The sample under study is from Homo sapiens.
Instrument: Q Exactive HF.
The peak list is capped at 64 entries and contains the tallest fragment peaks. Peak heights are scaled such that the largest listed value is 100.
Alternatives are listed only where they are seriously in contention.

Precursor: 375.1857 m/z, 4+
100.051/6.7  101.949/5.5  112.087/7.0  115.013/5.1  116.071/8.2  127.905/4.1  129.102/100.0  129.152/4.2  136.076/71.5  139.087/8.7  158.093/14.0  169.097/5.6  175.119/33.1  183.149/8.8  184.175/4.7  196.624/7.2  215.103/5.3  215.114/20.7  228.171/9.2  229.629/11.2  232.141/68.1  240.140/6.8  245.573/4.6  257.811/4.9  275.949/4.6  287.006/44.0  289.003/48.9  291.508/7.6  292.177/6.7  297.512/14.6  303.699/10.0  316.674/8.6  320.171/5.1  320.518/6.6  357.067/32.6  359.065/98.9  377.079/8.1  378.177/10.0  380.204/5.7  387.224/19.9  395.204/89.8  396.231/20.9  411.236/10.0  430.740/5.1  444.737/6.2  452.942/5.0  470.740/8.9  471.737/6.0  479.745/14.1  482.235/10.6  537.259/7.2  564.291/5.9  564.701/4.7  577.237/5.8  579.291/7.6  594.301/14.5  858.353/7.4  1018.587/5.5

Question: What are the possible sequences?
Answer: VKVDGPRS[Phospho]PSYGR (99%)

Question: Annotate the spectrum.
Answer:
112.087 imm. R-NH3
136.076 imm. Y
158.093 y(1)-NH3+
175.119 y(1)+
215.114 y(2)-NH3+
228.171 b(2)+
232.141 y(2)+
378.177 y(3)-NH3+
395.204 y(3)+
411.236 b(8)-H3PO4++
479.745 y(9)-H3PO4++
482.235 y(4)+
537.259 y(10)-H3PO4++
579.291 y(5)+

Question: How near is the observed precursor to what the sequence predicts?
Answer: The expected m/z is 375.1857, making the error 0.0 ppm.

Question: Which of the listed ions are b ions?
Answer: b2.